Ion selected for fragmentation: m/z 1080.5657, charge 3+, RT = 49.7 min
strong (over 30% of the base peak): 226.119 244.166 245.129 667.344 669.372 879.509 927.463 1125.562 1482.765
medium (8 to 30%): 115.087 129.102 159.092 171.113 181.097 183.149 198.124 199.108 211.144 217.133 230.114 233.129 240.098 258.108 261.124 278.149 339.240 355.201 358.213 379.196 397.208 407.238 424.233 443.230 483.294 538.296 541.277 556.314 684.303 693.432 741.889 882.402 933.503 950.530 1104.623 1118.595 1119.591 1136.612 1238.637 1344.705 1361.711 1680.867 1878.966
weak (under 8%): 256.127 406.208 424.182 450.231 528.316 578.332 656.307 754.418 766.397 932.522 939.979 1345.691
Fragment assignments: 244.166 -> y2 +PK | 667.344 -> y5 +PYY | 927.463 -> y7 +PY | 1125.562 -> y9 +PT | 1238.637 -> y10 +L | 1482.765 -> y12 +PF | 741.889 -> y12++ | 1680.867 -> y14 +PT | 1878.966 -> y16 +PT | 939.979 -> y16++ | 258.108 -> b2 +QE | 950.530 -> b9 | 1136.612 -> b10 +W | 1361.711 -> b12 +PQ | 129.102 -> y1-H2O | 240.098 -> b2-H2O | 450.231 -> b4-H2O | 578.332 -> b5-H2O | 932.522 -> b9-H2O | 933.503 -> b9-NH3 | 1118.595 -> b10-H2O | 1119.591 -> b10-NH3 | 1344.705 -> b12-NH3 | 230.114 -> a2 | 171.113 -> internal AV | 181.097 -> internal PT-H2O | 183.149 -> internal PI-CO | 198.124 -> internal PQ-CO | 199.108 -> internal PT | 211.144 -> internal PI | 217.133 -> internal PF-CO | 226.119 -> internal PQ | 233.129 -> internal PY-CO | 245.129 -> internal PF | 256.127 -> internal PSA | 261.124 -> internal PY | 339.240 -> internal PIK | 355.201 -> internal PSAV | 358.213 -> internal PFL | 397.208 -> internal PTPT | 443.230 -> internal PTPF | 541.277 -> internal PSAVW | 556.314 -> internal PTPFL | 684.303 -> internal PYPYY | 159.092 -> Imm-W
Suggested sequence: QEPIKPSAVWPQPTPTPFLPTPYPYYPK
Match probability: 0.90
Not ruled out: nothing close
Elemental formula: C159H227N33O40
Calculated mass: 3238.6743 Da
Precursor mass error: +0.3 ppm
Observed mass: 3238.675 Da
Order not fixed by the main ion series: Q1-E2, P3-V9, P11-Q12, P13-T14, P15-T16, P17-F18, P20-T21, P22-Y23, P24-Y26, P27-K28

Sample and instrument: Sample conditions: run type: standard. Peptides were fragmented with HCD. Origin: chemical peptide synthesis.